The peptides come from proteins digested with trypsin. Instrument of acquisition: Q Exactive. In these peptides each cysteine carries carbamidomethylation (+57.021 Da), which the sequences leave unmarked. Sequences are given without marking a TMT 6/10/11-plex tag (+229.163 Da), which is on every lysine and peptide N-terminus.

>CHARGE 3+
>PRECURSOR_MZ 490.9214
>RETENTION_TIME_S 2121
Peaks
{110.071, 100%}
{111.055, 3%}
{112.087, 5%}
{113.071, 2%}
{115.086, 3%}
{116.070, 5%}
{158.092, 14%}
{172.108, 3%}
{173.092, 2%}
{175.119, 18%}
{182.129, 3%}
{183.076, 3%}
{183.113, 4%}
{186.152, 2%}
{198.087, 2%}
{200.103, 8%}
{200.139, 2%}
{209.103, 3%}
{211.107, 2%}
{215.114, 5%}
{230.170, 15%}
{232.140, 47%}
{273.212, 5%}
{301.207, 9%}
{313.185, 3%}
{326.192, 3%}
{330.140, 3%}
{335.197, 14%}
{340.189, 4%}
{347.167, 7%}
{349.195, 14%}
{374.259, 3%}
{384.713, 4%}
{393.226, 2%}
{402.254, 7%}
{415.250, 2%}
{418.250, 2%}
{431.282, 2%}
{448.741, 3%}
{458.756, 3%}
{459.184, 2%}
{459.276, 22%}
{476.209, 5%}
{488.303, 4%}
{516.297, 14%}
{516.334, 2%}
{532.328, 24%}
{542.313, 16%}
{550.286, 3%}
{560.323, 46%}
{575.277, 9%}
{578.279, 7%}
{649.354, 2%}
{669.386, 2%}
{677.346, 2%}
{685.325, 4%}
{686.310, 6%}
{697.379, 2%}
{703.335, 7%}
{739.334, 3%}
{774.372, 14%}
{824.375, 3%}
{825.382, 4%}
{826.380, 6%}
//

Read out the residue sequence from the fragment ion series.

Neutral mass 1469.742 Da (precursor m/z 490.9214, 3+).

The y-ion series, read from the C-terminus, with a start of 19.018 (water plus a proton):
y1 175.119: +156.101 = R
y2 232.140: +57.021 = G
y3 347.167: +115.027 = D
y4 476.209: +129.042 = E
y5 575.277: +99.068 = V
y6 703.335: +128.058 = Q
y7 774.372: +71.037 = A
Going from the last y ion to the whole peptide (MH+): 696.38 = an unresolved gap

b ions read from the N-terminal end; the starting point is a proton (1.007):
b1 301.207: +300.200 = A with the terminal +229.16
b2 402.254: +101.047 = T
b3 459.276: +57.022 = G
b4 560.323: +101.047 = T
b5 697.379: +137.056 = H

The matching sequence is ATGTHAQVEDGR, which has a calculated mass of 1469.743 Da.

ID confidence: very strong
Ions assigned: imm H 110.071 | imm R-NH3 112.087 | y1-NH3 158.092 | int. AQ-CO 172.108 | y1 175.119 | int. AQ 200.103 | int. HA 209.103 | y2-NH3 215.114 | intact tag 230.170 | y2 232.140 | a1 273.212 | b1 301.207 | y3-NH3 330.140 | b5-H2O^2+ 340.189 | y3 347.167 | b5^2+ 349.195 | a2 374.259 | b6^2+ 384.713 | b2 402.254 | a3 431.282 | b7^2+ 448.741 | y4-NH3 459.184 | b3 459.276 | y4 476.209 | a4 532.328 | b4-H2O 542.313 | b4 560.323 | y5 575.277 | a5 669.386 | y6-H2O 685.325 | y6-NH3 686.310 | b5 697.379 | y6 703.335 | y7 774.372